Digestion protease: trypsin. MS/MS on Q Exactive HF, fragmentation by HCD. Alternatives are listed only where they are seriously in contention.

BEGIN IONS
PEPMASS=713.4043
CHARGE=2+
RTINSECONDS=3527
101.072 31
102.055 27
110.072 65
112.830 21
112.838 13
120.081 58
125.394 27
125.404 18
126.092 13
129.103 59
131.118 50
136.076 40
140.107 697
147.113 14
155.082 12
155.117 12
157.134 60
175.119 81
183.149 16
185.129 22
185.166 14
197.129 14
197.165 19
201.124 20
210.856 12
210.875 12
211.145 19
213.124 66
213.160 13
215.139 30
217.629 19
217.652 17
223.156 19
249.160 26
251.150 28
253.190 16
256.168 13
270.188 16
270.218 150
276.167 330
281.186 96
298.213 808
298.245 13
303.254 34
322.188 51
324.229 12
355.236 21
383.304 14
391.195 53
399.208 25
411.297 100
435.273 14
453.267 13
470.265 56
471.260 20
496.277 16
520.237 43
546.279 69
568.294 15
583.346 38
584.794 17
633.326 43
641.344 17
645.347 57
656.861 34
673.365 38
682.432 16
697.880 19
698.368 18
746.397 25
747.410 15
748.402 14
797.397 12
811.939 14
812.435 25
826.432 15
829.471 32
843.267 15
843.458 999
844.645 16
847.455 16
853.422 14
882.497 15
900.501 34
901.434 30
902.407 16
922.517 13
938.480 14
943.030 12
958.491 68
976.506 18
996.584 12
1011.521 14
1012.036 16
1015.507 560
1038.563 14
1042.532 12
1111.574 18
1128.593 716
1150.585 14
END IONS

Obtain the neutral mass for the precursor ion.
Subtract 1.00728 from the m/z and multiply the result by 2: 1424.794 Da.

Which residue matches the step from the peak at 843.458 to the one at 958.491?
Peak-to-peak difference 115.033; matches aspartate (D), residue mass 115.027.

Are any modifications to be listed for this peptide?
Yes, it carries propionylation on K2.

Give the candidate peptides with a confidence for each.
IK[+56.0262]IGDPLLEDTR, probable

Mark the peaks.
m/z 175.119: y1
m/z 276.167: y2
m/z 391.195: y3
m/z 520.237: y4
m/z 633.326: y5
m/z 843.458: y7
m/z 958.491: y8
m/z 1015.507: y9
m/z 1128.593: y10
m/z 656.861: y11 2+
m/z 298.213: b2
m/z 411.297: b3
m/z 583.346: b5
m/z 826.432: y7-NH3
m/z 1111.574: y10-NH3
m/z 281.186: b2-NH3
m/z 270.218: a2
m/z 383.304: a3
m/z 183.149: int(PL-CO)
m/z 211.145: int(PL)
m/z 324.229: int(PLL)
m/z 355.236: int(K[+56.0262]IG)
m/z 470.265: int(K[+56.0262]IGD)
m/z 568.294: int(PLLED)
m/z 102.055: imm E

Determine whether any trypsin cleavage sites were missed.
The peptide contains none.

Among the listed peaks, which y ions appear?
y1, y2, y3, y4, y5, y7, y8, y9, y10 and y11.